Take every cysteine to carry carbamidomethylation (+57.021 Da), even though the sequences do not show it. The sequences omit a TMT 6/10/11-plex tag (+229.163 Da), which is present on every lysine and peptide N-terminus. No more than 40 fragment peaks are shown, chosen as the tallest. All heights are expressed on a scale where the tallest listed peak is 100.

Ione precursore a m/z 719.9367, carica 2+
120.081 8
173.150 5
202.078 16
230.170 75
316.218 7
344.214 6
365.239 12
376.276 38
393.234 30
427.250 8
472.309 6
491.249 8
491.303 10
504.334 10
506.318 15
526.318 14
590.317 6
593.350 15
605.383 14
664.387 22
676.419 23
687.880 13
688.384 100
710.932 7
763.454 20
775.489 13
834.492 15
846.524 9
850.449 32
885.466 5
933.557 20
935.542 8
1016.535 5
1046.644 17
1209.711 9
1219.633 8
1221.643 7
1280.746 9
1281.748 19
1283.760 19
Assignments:
tag ion: 230.170
y1: 376.276
b1: 393.234
y4: 676.419
b4: 664.387
y7: 933.557
b5: 763.454
y8: 1046.644
b6: 834.492
b2: 506.318
b3: 593.350
y3: 605.383
y5: 775.489
a1: 365.239
y2: 504.334
y6: 846.524
b7: 935.542
p-H2O²⁺: 710.932
Top hit: YLSAVATQK, 0.99
Share of listed intensity explained: 53%
Bond coverage: 8 of 8
Residues the ladder does not order: none

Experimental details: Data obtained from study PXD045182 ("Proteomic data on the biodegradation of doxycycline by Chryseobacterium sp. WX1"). The sample material stems from Chryseobacterium sp. P567. Recorded for this sample: strain: WX1; material: cells; time: 24 h; medium: doxycycline degradation medium. Protease: trypsin. These are HCD spectra acquired on Orbitrap Exploris 480.